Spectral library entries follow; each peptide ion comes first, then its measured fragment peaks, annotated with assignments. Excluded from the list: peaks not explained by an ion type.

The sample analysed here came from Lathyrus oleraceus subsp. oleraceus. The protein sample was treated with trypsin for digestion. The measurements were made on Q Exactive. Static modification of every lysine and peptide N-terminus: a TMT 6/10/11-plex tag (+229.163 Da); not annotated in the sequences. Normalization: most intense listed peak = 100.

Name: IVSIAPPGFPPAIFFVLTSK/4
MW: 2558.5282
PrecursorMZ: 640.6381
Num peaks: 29
120.0809 76 F immonium
155.0814 6 internal-PG
169.0971 9 internal-AP
195.1127 9 internal-PP
230.1700 34 whole tag
252.1340 11 internal-PPG
266.1498 28 internal-APP
282.1811 7 internal-IAP
315.2588 11 a1
343.2537 28 b1
376.2751 32 y1
379.2333 28 internal-IAPP
399.2024 11 internal-PPGF
442.3224 27 b2
463.3074 50 y2
511.3434 18 b3-H2O
526.3022 11 internal-PPAIF
529.3549 67 b3
564.3553 61 y3
614.4432 18 a4
624.4283 27 b4-H2O
642.4388 55 b4
659.4304 6 y4-H2O
673.3702 12 internal-PPAIFF
677.4388 36 y4
713.4759 100 b5
776.5064 7 y5
1070.6471 6 y7
1111.6732 19 b9
Posterior probability: 99%

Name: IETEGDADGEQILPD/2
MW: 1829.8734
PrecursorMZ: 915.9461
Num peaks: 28
159.0764 9 internal-EG-CO
173.0557 8 internal-GD
187.0714 21 internal-EG
230.1701 25 whole tag
231.0975 100 y2
244.0928 6 internal-GDA
284.0877 5 internal-EGD-H2O
302.0985 11 internal-EGD
315.2591 9 a1
343.2539 14 b1
344.1817 7 y3
359.1197 5 internal-GDAD
472.2975 23 b2
555.3344 5 b3-H2O
573.3442 19 b3
674.3937 5 a4
702.3868 35 b4
759.4075 13 b5
856.4252 6 b6-H2O
874.4361 87 b6
945.4740 24 b7
1042.4907 5 b8-H2O
1060.4998 56 b8
1117.5226 26 b9
1218.5670 7 a10
1246.5625 28 b10
1346.6327 7 a11
1374.6228 19 b11
Posterior probability: 99%

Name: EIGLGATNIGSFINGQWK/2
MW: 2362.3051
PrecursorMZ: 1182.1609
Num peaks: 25
120.0808 6 F immonium
228.1345 4 internal-NI
230.1701 97 whole tag
331.2176 51 a1
359.2122 100 b1
376.2752 44 y1
444.3013 23 a2
472.2971 38 b2
529.3182 70 b3
562.3550 48 y2
614.4063 25 a4
642.4021 29 b4
673.3860 9 y3-NH3
699.4230 48 b5
742.4667 10 a6
747.4361 30 y4
770.4602 30 b6
861.4771 23 y5
871.5073 9 b7
957.5570 4 a8
974.5587 6 y6
985.5525 33 b8
1070.6392 5 a9
1098.6384 6 b9
1265.6812 7 y9
Posterior probability: 99%